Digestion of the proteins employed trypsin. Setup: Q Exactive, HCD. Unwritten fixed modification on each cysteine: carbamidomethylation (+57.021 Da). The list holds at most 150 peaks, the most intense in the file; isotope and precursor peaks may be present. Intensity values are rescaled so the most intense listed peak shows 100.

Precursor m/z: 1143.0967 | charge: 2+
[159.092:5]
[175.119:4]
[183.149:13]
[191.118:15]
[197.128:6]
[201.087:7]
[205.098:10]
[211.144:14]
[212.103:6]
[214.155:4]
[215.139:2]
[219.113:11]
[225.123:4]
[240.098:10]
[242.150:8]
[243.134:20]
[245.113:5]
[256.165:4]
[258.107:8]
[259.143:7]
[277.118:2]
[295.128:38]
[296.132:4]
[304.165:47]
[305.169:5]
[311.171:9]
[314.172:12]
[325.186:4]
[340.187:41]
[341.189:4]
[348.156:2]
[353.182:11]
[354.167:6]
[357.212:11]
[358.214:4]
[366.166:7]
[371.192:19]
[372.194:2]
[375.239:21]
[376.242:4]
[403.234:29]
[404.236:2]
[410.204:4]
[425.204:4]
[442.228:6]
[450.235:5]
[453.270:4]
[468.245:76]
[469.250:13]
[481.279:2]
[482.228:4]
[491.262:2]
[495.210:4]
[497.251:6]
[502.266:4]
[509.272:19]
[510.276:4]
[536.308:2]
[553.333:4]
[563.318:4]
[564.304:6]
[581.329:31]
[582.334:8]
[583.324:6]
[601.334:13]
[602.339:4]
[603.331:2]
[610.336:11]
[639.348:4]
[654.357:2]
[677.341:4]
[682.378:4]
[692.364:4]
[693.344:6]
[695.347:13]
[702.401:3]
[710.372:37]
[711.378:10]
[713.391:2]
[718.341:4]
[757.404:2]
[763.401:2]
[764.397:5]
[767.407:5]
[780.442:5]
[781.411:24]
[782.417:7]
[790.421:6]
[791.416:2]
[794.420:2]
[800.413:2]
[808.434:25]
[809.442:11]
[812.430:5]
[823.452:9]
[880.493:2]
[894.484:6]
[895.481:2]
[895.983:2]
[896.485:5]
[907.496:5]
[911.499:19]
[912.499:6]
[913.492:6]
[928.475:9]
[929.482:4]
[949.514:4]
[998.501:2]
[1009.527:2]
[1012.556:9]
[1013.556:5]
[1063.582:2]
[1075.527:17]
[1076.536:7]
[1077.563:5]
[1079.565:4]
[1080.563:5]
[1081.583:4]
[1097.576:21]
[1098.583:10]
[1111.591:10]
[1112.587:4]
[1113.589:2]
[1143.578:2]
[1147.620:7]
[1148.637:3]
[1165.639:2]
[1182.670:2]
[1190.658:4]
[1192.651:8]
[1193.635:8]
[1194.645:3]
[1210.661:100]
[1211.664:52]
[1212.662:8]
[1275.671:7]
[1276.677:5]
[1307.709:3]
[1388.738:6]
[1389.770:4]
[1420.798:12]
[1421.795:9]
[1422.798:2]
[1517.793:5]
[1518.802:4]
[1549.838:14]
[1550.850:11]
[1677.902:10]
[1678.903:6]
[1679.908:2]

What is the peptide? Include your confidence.
FGVVPTPNVWLPLEQLEAFE
Reliability: 99%

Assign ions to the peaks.
1210.661 b(11)+, 468.245 int. PLEQ, 1211.664 b(11)+ 13C, 304.165 b(3)+, 340.187 int. PLE, 295.128 y(2)+, 710.372 int. PLEQLE, 581.329 int. PLEQL, 403.234 b(4)+, 1097.576 b(10)+, 375.239 a(4)+, 509.272 int. PTPNV, 371.192 int. LEQ, 911.499 b(9)+, 1075.527 y(9)+, 1549.838 b(14)+, 601.334 b(6)+, 469.250 int. PLEQ 13C, 695.347 int. PTPNVW, 1420.798 b(13)+, 314.172 int. LEA, 610.336 int. PNVWL, 1550.850 b(14)+ 13C, 353.182 int. LEQ-H2O, 711.378 int. PLEQLE 13C, 205.098 b(2)+, 1098.583 b(10)+ 13C, 1677.902 b(15)+, 1421.795 b(13)+ 13C, 311.171 int. PNV, 1212.662 b(11)+ 13C2, 1192.651 b(11)-H2O+, 1193.635 b(11)-NH3+, 582.334 int. PLEQL 13C, 1076.536 y(9)+ 13C, 366.166 y(3)+, 912.499 b(9)+ 13C, 1678.903 b(15)+ 13C, 497.251 int. PNVW, 583.324 b(6)-H2O+, 442.228 int. QLEA, 812.430 b(8)+, 159.092 imm(W), 305.169 b(3)+ 13C, 453.270 int. LPLE, 495.210 y(4)+, 410.204 int. PTPN, 341.189 int. PLE 13C, 510.276 int. PTPNV 13C, 296.132 y(2)+ 13C, 602.339 b(6)+ 13C, 376.242 a(4)+ 13C, 1079.565 b(10)-H2O+, 718.341 y(6)-H2O+, 256.165 int. GVV, 1194.645 b(11)-NH3+ 13C, 1307.709 b(12)+, 348.156 y(3)-H2O+, 372.194 int. LEQ 13C, 404.236 b(4)+ 13C, 1182.670 a(11)+, 1422.798 b(13)+ 13C2, 1679.908 b(15)+ 13C2, 277.118 y(2)-H2O+, 794.420 b(8)-H2O+

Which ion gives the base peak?
That's b(11)+ at m/z 1210.661, in other words the first 11 residues (FGVVPTPNVWL), charge 1+.

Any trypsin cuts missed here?
No missed sites.

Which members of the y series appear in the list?
y2, y3, y4 and y9.

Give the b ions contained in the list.
b2, b3, b4, b6, b8, b9, b10, b11, b12, b13, b14 and b15.